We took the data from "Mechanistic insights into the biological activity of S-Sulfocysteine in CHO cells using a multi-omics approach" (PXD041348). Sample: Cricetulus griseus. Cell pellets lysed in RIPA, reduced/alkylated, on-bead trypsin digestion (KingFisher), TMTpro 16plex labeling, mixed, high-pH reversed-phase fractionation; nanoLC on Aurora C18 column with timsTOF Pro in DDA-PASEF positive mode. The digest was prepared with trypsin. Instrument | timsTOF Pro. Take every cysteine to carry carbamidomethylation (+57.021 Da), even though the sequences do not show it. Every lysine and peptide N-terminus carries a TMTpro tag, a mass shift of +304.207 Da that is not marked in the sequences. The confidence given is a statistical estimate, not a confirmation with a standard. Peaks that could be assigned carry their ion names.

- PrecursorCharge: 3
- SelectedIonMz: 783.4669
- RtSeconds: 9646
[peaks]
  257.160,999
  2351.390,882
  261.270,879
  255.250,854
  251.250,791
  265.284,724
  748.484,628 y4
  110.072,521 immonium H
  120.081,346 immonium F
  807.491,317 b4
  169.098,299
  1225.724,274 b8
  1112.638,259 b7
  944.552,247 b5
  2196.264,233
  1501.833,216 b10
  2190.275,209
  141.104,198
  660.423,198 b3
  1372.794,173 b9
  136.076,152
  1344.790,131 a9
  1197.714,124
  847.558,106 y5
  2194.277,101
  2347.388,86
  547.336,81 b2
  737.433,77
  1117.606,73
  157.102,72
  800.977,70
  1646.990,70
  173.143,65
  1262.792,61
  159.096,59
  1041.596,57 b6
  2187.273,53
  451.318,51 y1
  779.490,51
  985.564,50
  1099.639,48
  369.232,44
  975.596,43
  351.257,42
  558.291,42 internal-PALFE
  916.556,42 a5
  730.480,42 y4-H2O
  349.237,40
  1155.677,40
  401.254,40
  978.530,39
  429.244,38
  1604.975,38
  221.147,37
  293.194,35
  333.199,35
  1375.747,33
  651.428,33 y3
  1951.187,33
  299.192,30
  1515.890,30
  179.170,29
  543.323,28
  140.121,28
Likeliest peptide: ELLFHPALFEVPSLK
Certainty: 99%
Also possible: -
Modifications: only the fixed ones
Precursor mass error: -0.5 ppm
Backbone bonds with an ion: 12 of 14
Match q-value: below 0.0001
Source protein: Nuclear receptor-binding protein (Nrbp1, A0A8C2LAY6)
Organism: Cricetulus griseus
Measured neutral mass: 2347.379 Da
Order not shown by the fragments: E1-L2, S13-L14